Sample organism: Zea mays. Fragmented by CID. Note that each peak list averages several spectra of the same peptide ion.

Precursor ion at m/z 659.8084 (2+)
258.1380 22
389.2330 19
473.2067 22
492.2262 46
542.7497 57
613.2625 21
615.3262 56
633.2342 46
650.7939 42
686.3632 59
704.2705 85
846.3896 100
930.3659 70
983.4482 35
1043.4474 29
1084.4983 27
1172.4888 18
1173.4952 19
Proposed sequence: SFTHC[Carbamidomethyl]APEIEK, probability 99%
Molecular formula: C57H87N15O19S | Calculated mass: 1317.6023 Da | Explained intensity: 97% | Order not fixed by the main ion series: S1-F2, P7-E8
Identified fragments:
258.1380 22 y2-H2O
389.2330 19 y3
473.2067 22 b4
492.2262 46 y8²⁺
542.7497 57 y9²⁺
613.2625 21 unassigned
615.3262 56 y5
633.2342 46 b5
650.7939 42 p-H2O²⁺
686.3632 59 y6
704.2705 85 b6
846.3896 100 y7
930.3659 70 b8
983.4482 35 y8
1043.4474 29 b9
1084.4983 27 y9
1172.4888 18 b10
1173.4952 19 b10 isotope